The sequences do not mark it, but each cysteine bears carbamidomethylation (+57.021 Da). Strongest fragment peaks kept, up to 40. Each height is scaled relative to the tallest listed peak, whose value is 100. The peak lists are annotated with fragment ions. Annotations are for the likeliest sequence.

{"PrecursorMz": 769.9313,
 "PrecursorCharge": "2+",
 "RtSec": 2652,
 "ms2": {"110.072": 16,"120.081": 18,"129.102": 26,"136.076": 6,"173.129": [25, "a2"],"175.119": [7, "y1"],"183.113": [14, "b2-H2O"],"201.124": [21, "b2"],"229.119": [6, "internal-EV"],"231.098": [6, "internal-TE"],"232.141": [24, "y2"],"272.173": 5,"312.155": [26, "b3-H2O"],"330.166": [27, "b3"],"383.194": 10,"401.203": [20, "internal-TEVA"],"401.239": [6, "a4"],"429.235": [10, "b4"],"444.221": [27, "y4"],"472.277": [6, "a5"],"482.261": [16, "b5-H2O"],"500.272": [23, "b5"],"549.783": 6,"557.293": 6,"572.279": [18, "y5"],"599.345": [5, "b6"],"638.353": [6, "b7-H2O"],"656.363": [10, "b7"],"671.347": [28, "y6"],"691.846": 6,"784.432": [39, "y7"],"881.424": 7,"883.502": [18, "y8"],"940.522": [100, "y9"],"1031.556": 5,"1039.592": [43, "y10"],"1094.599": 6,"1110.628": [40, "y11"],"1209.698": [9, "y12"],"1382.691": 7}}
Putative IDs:
- VTEVAVGVLVQPDGR	0.50
- VTEVAVGVIVQPDGR	0.50
These differ only by I and L, which have the same mass.

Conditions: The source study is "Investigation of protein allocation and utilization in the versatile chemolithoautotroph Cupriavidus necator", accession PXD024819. The sample was taken from Cupriavidus necator H16. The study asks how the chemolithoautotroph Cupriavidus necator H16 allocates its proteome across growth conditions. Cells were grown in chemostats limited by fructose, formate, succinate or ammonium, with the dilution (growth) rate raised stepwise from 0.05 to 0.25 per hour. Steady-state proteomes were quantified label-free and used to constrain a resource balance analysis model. Recorded for this sample: strain: H16 (DSM 428); genome: GCA_000009285.2; material: whole cells; setting: chemostat steady state; medium: minimal medium, ammonium limitation (fructose carbon source); dilution rate: 0.25 per hour. Digestion: trypsin. Fragmentation: HCD; instrument: Q Exactive HF.